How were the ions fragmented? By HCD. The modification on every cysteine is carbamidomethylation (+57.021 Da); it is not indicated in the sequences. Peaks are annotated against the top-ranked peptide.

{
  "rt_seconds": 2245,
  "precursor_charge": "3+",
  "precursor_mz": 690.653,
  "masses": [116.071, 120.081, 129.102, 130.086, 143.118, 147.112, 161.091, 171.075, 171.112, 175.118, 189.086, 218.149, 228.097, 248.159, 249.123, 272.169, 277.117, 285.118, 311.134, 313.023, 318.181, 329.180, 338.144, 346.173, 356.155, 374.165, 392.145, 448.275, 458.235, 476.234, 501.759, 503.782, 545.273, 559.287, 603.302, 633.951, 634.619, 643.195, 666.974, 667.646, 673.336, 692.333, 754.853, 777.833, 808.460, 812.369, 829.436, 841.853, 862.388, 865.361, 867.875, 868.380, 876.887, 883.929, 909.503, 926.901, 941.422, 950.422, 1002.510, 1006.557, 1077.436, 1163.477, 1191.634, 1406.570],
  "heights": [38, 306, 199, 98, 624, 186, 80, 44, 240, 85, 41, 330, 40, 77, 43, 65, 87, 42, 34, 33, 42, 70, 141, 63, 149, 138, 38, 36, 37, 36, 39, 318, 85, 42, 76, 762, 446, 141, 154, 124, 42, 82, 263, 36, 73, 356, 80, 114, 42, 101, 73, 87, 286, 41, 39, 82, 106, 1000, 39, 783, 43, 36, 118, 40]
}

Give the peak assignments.
147.11	y1
218.15	y2
476.23	y4
865.36	y7
1077.44	y9
754.85	y12++
812.37	y13++
876.89	y14++
950.42	y15++
633.95	y15+++
666.97	y16+++
171.11	b2
318.18	b3
603.30	b10++
862.39	b14++
926.90	b15++
129.10	y1-H2O
130.09	y1-NH3
329.18	y3-H2O
867.88	y14-H2O++
868.38	y14-NH3++
941.42	y15-H2O++
143.12	a2
249.12	internal FE-CO
277.12	internal FE
392.15	internal FED
120.08	immonium F

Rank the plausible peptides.
AVFEDKFRPDMEEEEAK
Chance of being right: 99%
Other possibilities: none close